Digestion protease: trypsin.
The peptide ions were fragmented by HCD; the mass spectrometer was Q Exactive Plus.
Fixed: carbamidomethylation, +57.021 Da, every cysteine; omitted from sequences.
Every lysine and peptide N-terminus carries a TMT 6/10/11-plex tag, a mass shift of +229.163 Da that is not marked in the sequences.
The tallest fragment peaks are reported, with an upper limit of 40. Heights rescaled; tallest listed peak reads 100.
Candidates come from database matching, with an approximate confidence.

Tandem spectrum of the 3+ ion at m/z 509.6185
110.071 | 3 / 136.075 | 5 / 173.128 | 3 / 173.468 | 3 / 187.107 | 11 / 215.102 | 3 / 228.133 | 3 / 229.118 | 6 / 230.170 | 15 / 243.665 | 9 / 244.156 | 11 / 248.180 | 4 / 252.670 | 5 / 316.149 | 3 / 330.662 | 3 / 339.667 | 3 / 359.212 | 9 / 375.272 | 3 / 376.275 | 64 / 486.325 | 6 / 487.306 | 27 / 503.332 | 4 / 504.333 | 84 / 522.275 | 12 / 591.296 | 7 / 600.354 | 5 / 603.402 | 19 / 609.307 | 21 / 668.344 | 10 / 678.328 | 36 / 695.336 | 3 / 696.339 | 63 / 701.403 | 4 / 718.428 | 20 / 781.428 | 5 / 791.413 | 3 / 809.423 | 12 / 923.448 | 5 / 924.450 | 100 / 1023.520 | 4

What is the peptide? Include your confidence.
1. EYSSLDVQK (high, 99%)

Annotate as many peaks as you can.
136.075  imm Y
187.107  int. DV-28
215.102  int. DV
228.133  int. VQ
229.118  int. LD
230.170  whole tag
244.156  y2-17^2
252.670  y2^2
316.149  int. SLD
359.212  b1
376.275  y1
486.325  y2-18
487.306  y2-17
504.333  y2
522.275  b2
591.296  b3-18
603.402  y3
609.307  b3
668.344  a4
678.328  b4-18
696.339  b4
701.403  y4-17
718.428  y4
781.428  a5
791.413  b5-18
809.423  b5
924.450  b6
1023.520  b7

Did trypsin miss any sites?
No, none.